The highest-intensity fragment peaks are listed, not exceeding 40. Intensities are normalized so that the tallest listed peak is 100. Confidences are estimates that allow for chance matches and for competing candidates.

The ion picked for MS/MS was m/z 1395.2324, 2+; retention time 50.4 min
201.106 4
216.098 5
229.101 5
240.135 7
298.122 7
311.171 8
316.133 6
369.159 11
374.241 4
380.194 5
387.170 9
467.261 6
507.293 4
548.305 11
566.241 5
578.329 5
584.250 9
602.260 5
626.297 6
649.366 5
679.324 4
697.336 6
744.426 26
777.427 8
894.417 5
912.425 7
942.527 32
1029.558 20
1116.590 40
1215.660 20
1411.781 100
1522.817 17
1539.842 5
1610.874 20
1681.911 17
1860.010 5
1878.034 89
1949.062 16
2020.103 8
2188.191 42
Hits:
- SQPMSAPAAAPVAAQPVVSSPTPVSSGGLK [99%]
Modifications: none; Molecular formula: C121H201N33O40S; Calculated monoisotopic mass: 2788.4429 Da; Precursor error: +2.6 ppm; Explained intensity: 91%; Bond coverage: 16 of 29; Stretches of unproven order: S1-Q2, P3-A6, P7-A8, P11-V12, P16-V17, P21-T22, P23-V24, G27-K30
Fragment assignments: y4 at 374.241, y6 at 548.305, y8 at 744.426, y10 at 942.527, y11 at 1029.558, y12 at 1116.590, y13 at 1215.660, y15 at 1411.781, y16 at 1539.842, y17 at 1610.874, y18 at 1681.911, y20 at 1878.034, y21 at 1949.062, y22 at 2020.103, y24 at 2188.191, b2 at 216.098, b6 at 602.260, b10 at 912.425, y16-NH3 at 1522.817, y20-H2O at 1860.010, b6-H2O at 584.250, b10-H2O at 894.417, int. PM-CO at 201.106, int. PM at 229.101, int. APA at 240.135, int. PMS-H2O at 298.122, int. APAA at 311.171, int. PMS at 316.133, int. PMSA at 387.170, int. PVAAQ at 467.261, int. PAAAPV at 507.293

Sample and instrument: Experimental condition: organism: Treponema phagedenis; material: cell pellet. The digesting enzyme was trypsin. Note that the instrument was Q Exactive.